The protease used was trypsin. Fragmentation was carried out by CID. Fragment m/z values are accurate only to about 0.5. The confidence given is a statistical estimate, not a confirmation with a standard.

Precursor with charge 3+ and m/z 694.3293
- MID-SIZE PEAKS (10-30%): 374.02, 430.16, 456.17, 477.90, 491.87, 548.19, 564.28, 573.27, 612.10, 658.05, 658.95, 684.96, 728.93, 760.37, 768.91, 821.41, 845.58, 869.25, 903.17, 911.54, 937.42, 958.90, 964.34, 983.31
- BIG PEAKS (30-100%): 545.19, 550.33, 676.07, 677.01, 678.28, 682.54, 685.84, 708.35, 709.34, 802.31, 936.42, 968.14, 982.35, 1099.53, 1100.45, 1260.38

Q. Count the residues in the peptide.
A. The peptide has 17 residues.

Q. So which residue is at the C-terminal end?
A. The residue is lysine (K).

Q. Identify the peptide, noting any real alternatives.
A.
1. EFDSFQDIYDLYDGLLK [99%]

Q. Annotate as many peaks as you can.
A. 708.35 -> y6, 550.33 -> y9 2+, 982.35 -> b8, 709.34 -> y6 13C, 1260.38 -> b10, 936.42 -> y8, 678.28 -> b11-H2O 2+, 1099.53 -> y9, 968.14 -> b16 2+, 802.31 -> y13 2+, 545.19 -> y5, 937.42 -> y8 13C, 573.27 -> b9 2+, 869.25 -> b7, 430.16 -> y4, 564.28 -> b9-H2O 2+, 821.41 -> y7, 911.54 -> b15 2+, 983.31 -> b8 13C, 964.34 -> b8-H2O, 374.02 -> b3-H2O, 491.87 -> b8 2+, 845.58 -> y14 2+, 903.17 -> y15 2+, 958.90 -> b16-H2O 2+, 768.91 -> b12 2+

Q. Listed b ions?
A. b7, b8, b9, b10, b12, b15 and b16.

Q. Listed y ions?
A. y4, y5, y6, y7, y8, y9, y13, y14 and y15.